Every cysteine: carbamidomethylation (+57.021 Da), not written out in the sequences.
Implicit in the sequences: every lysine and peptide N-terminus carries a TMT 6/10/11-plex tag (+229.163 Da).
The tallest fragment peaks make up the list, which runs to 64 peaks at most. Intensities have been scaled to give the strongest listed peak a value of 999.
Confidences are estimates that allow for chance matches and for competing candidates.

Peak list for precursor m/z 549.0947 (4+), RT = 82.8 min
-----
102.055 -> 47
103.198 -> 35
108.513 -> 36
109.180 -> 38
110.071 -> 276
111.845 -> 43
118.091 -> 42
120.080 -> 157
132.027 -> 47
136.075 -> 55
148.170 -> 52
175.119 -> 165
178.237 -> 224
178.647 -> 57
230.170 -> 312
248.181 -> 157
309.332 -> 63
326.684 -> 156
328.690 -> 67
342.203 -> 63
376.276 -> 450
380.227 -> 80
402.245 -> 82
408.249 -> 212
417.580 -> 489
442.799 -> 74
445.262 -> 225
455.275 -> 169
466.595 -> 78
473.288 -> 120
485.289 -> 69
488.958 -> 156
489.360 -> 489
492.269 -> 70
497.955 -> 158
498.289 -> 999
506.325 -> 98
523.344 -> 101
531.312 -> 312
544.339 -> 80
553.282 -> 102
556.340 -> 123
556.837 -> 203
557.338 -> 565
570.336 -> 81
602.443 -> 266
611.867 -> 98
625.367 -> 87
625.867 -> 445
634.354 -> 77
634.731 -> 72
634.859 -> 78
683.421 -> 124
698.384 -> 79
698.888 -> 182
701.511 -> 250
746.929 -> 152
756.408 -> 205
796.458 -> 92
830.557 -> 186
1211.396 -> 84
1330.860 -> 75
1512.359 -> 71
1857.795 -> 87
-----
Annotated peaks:
376.276 → y1
489.360 → y2
602.443 → y3
701.511 → y4
830.557 → y5
445.262 → b2
756.408 → b5
557.338 → b6(2+)
625.867 → b7(2+)
417.580 → b7(3+)
455.275 → b8(3+)
746.929 → b9(2+)
498.289 → b9(3+)
796.458 → b10(2+)
531.312 → b10(3+)
342.203 → internal LEV
102.055 → immonium E
110.071 → immonium H
230.170 → cleaved tag
Match: TNPVDKHLEVLIK (99%)
Elemental formula: C92[13C]12H176N21[15N]3O26; Calculated monoisotopic mass: 2192.3501 Da; Matched intensity: 58%; Bonds covered: 9 of 12; Residues whose order the peaks leave open: T1-N2, P3-D5

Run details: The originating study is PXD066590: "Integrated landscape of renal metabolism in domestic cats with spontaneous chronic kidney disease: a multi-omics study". The sample was taken from Felis catus. The sample: material: kidney medulla. The proteins underwent trypsin digestion. These spectra were measured on Orbitrap Fusion Lumos.